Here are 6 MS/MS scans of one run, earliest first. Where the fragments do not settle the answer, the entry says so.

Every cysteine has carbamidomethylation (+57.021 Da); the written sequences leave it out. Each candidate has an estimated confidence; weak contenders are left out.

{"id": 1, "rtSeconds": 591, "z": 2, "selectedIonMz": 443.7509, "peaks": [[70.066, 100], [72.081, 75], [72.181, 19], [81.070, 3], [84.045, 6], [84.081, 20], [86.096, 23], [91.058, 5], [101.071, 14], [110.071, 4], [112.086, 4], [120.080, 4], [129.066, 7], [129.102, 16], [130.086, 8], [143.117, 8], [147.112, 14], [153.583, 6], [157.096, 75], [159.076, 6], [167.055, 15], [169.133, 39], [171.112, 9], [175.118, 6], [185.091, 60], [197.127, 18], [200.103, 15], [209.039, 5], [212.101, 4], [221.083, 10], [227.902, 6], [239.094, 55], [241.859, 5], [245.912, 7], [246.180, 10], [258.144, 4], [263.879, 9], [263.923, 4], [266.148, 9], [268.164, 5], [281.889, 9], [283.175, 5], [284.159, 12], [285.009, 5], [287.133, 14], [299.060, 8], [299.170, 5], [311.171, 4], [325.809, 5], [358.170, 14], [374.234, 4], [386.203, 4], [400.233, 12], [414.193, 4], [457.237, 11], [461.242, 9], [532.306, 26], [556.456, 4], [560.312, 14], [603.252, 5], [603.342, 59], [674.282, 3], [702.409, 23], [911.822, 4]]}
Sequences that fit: none found
Measured neutral mass: 885.487 Da

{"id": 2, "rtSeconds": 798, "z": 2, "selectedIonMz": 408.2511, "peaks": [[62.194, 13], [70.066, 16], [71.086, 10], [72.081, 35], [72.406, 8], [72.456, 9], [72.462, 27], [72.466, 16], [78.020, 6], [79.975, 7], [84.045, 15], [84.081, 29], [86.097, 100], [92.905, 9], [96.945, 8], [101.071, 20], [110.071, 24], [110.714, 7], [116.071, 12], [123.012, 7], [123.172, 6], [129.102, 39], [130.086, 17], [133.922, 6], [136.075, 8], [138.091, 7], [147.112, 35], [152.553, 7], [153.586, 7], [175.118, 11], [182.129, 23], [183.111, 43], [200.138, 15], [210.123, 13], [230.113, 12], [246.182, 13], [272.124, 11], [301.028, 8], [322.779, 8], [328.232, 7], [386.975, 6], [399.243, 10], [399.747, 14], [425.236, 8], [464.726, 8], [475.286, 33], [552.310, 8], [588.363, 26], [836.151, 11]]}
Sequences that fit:
1. QVLTQVK	75%
2. none of these	25%
Measured neutral mass: 814.488 Da
Identified fragments: 86.097 L/I immonium; 129.102 y1-H2O; 72.081 V immonium; 147.112 y1; 475.286 y4; 84.081 K-NH3 immonium; 588.363 y5; 101.071 a1; 130.086 y1-NH3; 200.138 a2; 84.045 Q-NH3 immonium; 399.747 prec-NH3++; 246.182 y2; 210.123 b2-H2O; 230.113 internal-TQ; 399.243 prec-H2O++; 425.236 b4-NH3; 552.310 b5-H2O

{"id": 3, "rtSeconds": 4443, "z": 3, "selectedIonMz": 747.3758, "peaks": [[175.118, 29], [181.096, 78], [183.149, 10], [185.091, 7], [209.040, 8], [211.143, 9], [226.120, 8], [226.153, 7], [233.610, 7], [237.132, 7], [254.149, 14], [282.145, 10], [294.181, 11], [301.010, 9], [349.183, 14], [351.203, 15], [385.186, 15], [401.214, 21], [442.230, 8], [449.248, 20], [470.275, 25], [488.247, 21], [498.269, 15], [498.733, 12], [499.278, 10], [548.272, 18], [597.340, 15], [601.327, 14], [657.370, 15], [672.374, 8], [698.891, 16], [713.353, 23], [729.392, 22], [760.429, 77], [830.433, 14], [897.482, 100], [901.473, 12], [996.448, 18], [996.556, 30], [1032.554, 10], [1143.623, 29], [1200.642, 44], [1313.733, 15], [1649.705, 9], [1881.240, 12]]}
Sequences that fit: unknown
Measured neutral mass: 2239.106 Da

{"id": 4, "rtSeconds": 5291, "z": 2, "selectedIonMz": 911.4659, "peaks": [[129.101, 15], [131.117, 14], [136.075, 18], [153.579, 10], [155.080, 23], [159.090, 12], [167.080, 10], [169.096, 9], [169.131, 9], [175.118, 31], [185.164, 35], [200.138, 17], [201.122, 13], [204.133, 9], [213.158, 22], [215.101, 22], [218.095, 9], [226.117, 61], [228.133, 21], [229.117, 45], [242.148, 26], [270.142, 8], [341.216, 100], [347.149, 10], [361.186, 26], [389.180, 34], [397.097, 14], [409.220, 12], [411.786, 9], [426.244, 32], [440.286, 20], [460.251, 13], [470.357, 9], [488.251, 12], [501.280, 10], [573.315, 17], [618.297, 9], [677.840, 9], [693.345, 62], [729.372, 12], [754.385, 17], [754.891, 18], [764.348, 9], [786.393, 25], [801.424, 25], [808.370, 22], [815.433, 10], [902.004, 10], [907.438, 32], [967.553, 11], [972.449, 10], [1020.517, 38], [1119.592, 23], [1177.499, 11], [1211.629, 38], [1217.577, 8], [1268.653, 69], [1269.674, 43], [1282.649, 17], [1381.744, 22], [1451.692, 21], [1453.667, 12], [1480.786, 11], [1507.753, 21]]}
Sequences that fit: no confident match
Measured neutral mass: 1820.917 Da
Some peaks fit a peptide that may have been co-isolated: VIQVIGPVVDVEFPPGR [z=2] - 175.118 y1; 213.158 b2; 341.216 b3; 426.244 y4; 440.286 b4; 573.315 y5; 801.424 y7; 1381.744 y13

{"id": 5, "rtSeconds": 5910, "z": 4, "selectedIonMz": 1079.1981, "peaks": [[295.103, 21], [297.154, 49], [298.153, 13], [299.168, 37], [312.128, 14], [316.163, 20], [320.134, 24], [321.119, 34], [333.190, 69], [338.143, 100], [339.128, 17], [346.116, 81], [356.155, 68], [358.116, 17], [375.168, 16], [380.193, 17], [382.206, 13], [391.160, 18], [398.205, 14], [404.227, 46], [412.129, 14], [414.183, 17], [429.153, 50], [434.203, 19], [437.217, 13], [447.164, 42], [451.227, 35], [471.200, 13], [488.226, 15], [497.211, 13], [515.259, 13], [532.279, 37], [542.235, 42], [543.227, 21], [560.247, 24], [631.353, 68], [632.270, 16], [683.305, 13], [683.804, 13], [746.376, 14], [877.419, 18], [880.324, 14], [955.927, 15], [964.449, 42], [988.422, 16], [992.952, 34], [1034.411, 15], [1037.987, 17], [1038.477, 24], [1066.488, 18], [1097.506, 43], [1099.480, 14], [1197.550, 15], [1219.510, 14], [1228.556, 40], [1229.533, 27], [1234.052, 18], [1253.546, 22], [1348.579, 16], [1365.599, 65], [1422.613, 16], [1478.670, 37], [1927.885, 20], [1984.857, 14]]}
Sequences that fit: unknown
Measured neutral mass: 4312.763 Da

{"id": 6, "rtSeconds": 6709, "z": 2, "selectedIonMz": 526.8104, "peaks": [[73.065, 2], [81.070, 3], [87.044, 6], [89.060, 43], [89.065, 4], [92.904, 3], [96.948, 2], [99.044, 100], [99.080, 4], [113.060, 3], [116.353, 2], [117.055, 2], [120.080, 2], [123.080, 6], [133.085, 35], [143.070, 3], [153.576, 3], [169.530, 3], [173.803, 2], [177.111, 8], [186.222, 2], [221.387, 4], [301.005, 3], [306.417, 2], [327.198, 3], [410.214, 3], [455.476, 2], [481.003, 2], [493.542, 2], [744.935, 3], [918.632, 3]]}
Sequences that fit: no reliable match
Measured neutral mass: 1051.606 Da

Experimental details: Origin (species): Nitrospira moscoviensis. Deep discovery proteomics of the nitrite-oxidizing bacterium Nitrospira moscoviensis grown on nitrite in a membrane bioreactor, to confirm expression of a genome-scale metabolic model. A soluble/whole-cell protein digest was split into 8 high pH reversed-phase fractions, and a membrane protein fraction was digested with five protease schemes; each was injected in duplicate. Experimental condition: run type: fraction series; strain: M-1; genome: NZ_CP011801.1; material: cells; medium: NOB mineral salts medium with nitrite; setting: membrane bioreactor, steady state; extract: soluble protein fraction, high pH reversed-phase fractionated; fraction: high pH fraction 8. Protein cleavage by trypsin. The measurements were made on Q Exactive.